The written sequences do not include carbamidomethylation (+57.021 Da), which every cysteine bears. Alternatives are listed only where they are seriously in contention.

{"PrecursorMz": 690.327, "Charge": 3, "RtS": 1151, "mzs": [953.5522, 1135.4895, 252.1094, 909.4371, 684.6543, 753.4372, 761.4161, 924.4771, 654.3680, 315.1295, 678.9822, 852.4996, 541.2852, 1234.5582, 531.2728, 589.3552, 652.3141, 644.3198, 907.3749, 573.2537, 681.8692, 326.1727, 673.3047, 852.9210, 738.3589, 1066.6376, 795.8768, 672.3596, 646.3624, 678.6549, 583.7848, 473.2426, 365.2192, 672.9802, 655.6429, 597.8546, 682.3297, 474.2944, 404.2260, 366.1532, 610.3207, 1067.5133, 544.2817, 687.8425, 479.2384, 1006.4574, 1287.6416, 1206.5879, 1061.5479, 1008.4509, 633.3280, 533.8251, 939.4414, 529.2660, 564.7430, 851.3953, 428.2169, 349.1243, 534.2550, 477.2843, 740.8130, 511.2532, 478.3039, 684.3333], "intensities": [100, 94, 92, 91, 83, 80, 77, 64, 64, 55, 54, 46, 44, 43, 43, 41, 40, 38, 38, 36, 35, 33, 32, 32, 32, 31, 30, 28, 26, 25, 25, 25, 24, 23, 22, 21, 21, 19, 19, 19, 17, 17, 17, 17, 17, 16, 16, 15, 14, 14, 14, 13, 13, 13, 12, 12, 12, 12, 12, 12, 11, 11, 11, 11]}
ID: NHNLDTSPEHYGDIISTR, probability 0.99
Molecular formula: C87H133N27O32 | Theoretical neutral mass: 2067.9610 Da | Cleavages seen: 11 of 17 | Taxon: Myxococcus xanthus | Cleavage: one end was not made by the enzyme
Identified fragments: 252.1094 -> b2 | 349.1243 -> b3-NH3 | 366.1532 -> b3 | 479.2384 -> b4 | 531.2728 -> y9++ | 564.7430 -> b10-NH3++ | 573.2537 -> b10++ | 644.3198 -> y11++ | 652.3141 -> y17+++ | 684.3333 -> precursor-H2O+++ | 684.6543 -> precursor-NH3+++ | 687.8425 -> y12++ | 738.3589 -> y13++ | 740.8130 -> b13++ | 761.4161 -> y7 | 795.8768 -> y14++ | 909.4371 -> y16++ | 924.4771 -> y8 | 1008.4509 -> b9 | 1061.5479 -> y9 | 1287.6416 -> y11

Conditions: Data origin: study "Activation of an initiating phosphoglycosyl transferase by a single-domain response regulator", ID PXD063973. Sample origin: Myxococcus xanthus DK 1622. The sample: strain: DK1622 background; material: cells. The digest was prepared with trypsin. Instrument used: Orbitrap Exploris 480. Fragmentation used: HCD.